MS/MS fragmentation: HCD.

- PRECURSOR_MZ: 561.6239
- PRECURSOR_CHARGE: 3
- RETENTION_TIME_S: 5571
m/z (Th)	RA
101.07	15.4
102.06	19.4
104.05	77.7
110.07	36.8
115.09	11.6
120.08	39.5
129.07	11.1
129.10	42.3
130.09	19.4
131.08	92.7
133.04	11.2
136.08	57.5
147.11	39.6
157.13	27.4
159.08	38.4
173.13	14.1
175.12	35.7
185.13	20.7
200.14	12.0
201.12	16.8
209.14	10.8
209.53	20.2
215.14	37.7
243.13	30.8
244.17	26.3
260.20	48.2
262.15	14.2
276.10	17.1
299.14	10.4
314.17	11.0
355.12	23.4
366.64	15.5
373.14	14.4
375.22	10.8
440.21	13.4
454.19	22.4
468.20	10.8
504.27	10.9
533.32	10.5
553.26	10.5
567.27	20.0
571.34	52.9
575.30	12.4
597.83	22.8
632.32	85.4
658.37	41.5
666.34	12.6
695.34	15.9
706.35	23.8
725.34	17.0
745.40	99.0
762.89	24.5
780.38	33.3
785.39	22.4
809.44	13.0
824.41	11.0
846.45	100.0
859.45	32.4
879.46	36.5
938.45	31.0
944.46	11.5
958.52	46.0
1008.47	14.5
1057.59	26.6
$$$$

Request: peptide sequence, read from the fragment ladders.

Precursor at m/z 561.6239 and 3+, hence neutral mass 1681.850 Da.

y series from the C-terminal end, starting value H2O + H+ (19.018):
y1 147.11: +128.09 = K
y2 260.20: +113.09 = L/I
y3 375.22: +115.02 = D
y4 504.27: +129.05 = E
y5 575.30: +71.03 = A
y6 632.32: +57.02 = G
y7 745.40: +113.08 = L/I
y8 859.45: +114.05 = N
y9 958.52: +99.07 = V
y10 1057.59: +99.07 = V
The gap from the last y ion to the whole peptide (MH+) is 625.27, which corresponds to a stretch that the mass alone does not identify

Here is the b series, read from the N-terminus and starting from a proton (1.007):
b2 159.08: +158.07 = maybe A + S, or G + T; order not shown
b(n) 725.34: +566.26 = a stretch that the mass alone does not identify
b(n) 824.41: +99.07 = V
b(n) 938.45: +114.04 = N

The complement of y 1057.59 lies 467.19 from b 159.08: a stretch that the mass alone does not identify

So far the sequence reads [158.07 Da][467.19 Da]VVNLGAEDLK, with masses in place of the unread parts. I and L are not distinguished.

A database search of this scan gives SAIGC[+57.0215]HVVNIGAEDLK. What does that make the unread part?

SA accounts for the 158.07 gap (calc. 158.069).
IGC[+57.0215]H accounts for the 467.19 gap (calc. 467.195).
Peptide mass: 1681.846 Da (calculated).

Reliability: very strong
Fragment assignments:
101.07  GA-CO internal
102.06  imm(E)
110.07  imm(H)
129.07  GA internal
129.10  y1-H2O
130.09  y1-NH3
131.08  a2
133.04  imm(C(cam))
147.11  y1
157.13  AI-CO internal
159.08  b2
185.13  AI internal
244.17  a3
260.20  y2
355.12  GC[+57.0215]H internal
373.14  GAED internal
375.22  y3
454.19  GC[+57.0215]HV internal
468.20  IGC[+57.0215]H internal
504.27  y4
575.30  y5
597.83  y11(2+)
632.32  y6
706.35  y13(2+)
725.34  b7
745.40  y7
762.89  y14(2+)
824.41  b8
859.45  y8
938.45  b9
958.52  y9
1057.59  y10